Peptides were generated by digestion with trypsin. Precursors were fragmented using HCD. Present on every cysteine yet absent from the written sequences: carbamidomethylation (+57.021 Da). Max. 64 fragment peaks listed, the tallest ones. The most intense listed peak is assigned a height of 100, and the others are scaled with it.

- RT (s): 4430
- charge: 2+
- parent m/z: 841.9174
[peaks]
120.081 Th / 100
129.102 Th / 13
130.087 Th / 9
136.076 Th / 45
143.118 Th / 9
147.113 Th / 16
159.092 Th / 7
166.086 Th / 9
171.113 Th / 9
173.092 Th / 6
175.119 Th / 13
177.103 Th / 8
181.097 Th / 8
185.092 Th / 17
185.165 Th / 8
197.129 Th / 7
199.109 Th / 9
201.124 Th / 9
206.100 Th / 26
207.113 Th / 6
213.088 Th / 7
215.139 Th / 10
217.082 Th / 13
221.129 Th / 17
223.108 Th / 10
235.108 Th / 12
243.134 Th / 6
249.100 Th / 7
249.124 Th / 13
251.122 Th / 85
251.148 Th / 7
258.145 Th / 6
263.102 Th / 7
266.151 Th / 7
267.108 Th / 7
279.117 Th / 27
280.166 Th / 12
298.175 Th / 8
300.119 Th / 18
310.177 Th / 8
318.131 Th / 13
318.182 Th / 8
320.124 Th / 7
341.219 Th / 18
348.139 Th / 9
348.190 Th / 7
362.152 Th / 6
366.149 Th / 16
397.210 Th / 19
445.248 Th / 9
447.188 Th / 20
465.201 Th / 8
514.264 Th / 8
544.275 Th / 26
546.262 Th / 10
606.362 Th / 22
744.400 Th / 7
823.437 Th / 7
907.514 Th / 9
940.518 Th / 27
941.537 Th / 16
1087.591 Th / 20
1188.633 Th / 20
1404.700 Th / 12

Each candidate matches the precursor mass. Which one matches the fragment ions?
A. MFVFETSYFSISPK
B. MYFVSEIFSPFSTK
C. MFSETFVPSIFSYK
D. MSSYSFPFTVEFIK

C - MFSETFVPSIFSYK.

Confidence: strong
Assigned peaks: {"y1+": 147.113, "y2+": 310.177, "y3+": 397.210, "y4+": 544.275, "y6+": 744.400, "y8+": 940.518, "y9+": 1087.591, "y10+": 1188.633, "y12+": 1404.700, "b2+": 279.117, "b3+": 366.149, "y1-H2O+": 129.102, "y1-NH3+": 130.087, "y7-H2O+": 823.437, "b3-H2O+": 348.139, "a2+": 251.122, "int. PS": 185.092, "int. VP": 197.129, "int. SI": 201.124, "int. FS-CO": 207.113, "int. SE": 217.082, "int. TF-CO": 221.129, "int. FS": 235.108, "int. TF": 249.124, "int. PSI-H2O": 280.166, "int. PSI": 298.175, "int. SET-H2O": 300.119, "int. SET": 318.131, "int. TFV": 348.190, "int. TFVP": 445.248, "int. FSET": 465.201, "Imm-F": 120.081, "Imm-Y": 136.076}